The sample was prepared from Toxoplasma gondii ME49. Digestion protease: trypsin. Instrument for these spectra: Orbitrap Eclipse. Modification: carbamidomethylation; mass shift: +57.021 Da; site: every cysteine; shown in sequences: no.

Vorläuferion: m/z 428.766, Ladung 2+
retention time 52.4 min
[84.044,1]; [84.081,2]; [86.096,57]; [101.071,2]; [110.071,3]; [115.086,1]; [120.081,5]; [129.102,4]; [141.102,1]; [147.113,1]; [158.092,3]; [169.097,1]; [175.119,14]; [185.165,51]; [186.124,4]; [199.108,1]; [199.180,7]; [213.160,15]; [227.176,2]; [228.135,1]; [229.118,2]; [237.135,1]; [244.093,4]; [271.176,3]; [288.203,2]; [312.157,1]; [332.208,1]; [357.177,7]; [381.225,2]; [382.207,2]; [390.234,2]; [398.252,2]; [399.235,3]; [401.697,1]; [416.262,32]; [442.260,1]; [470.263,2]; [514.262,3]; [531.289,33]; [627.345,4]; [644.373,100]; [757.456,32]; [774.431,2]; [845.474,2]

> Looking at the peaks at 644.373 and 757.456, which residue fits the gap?
That is a gap of 113.083, so it matches leucine or isoleucine (L/I) (residue mass 113.084).

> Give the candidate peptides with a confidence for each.
VLAAVDLR - fairly confident, 95%

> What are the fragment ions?
  175.119 y1
  288.203 y2
  644.373 y6
  757.456 y7
  213.160 b2
  158.092 y1-NH3
  271.176 y2-NH3
  627.345 y6-NH3
  185.165 a2
  229.118 internal-DL
  357.177 internal-AAVD
  86.096 immonium L/I

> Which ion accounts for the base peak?
You are looking at y6 at m/z 644.373, which corresponds to the last 6 residues (AAVDLR), charge 1+.

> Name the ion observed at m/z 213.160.
The identity of the m/z 213.160 peak is b2: the first 2 residues (VL), charge 1+.